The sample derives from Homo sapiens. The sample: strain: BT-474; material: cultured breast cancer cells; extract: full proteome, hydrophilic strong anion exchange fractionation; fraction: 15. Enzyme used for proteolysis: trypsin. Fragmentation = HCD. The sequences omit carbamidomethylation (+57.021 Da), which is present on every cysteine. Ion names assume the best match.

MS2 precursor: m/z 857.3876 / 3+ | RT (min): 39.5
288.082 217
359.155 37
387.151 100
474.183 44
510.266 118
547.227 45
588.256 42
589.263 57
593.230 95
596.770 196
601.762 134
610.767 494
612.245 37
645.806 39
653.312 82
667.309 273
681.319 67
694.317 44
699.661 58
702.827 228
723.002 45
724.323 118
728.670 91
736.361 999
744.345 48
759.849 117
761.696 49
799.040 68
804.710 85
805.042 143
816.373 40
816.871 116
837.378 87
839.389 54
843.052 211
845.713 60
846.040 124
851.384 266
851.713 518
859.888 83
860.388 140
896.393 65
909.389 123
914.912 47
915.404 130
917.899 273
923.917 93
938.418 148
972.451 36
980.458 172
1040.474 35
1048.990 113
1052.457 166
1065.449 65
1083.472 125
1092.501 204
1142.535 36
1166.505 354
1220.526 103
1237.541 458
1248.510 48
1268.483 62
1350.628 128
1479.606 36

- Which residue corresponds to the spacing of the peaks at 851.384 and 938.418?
  The gap comes to 87.034. The residue that fits is serine (S), residue mass 87.032.

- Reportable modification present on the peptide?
  Yes, namely carbamylation on the N-terminus.

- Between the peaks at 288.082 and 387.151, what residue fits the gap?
  The interval measures 99.069 and matches valine (V), residue mass 99.068.

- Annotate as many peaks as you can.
  510.266 y(4); 736.361 y(6); 851.384 y(7); 938.418 y(8); 1052.457 y(9); 1166.505 y(10); 1237.541 y(11); 1350.628 y(12); 744.345 y(13)++; 816.373 y(15)++; 859.888 y(16)++; 923.917 y(17)++; 980.458 y(18)++; 1048.990 y(19)++; 1092.501 y(20)++; 728.670 y(20)+++; 761.696 y(21)+++; 804.710 y(22)+++; 288.082 b(2); 387.151 b(3); 474.183 b(4); 724.323 b(6); 1083.472 b(10); 1220.526 b(11); 610.767 b(11)++; 667.309 b(12)++; 702.827 b(13)++; 759.849 b(14)++; 816.871 b(15)++; 860.388 b(16)++; 917.899 b(17)++; 914.912 y(17)-H2O++; 915.404 y(17)-NH3++; 1040.474 y(19)-NH3++; 593.230 b(5)-H2O; 1065.449 b(10)-H2O; 601.762 b(11)-H2O++; 694.317 b(13)-NH3++; 909.389 b(17)-NH3++; 359.155 a(3); 851.713 parent-NH3+++; 805.042 y(22)+++ M+1

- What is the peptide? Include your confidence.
  [Carbamyl]-DEVSHLQSGSHLANNSDPESTFR, confident